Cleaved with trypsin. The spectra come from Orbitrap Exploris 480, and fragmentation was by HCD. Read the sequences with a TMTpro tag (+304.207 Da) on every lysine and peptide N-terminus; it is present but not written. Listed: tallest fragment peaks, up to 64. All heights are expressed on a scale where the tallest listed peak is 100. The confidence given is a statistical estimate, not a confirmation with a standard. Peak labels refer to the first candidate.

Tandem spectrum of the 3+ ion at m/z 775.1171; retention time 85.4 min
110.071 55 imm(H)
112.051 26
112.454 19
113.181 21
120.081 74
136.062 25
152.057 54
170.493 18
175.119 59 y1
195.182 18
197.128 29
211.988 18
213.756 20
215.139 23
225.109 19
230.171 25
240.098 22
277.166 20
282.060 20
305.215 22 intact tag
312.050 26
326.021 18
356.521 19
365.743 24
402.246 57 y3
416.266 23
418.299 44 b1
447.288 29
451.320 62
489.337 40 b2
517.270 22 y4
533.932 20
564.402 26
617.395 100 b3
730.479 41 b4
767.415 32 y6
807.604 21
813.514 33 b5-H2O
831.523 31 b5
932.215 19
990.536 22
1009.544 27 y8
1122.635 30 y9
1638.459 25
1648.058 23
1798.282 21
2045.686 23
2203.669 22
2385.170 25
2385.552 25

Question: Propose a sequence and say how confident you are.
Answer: LAQLTLEQILEHLDNLR, probability 99%

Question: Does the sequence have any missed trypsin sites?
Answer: No, none.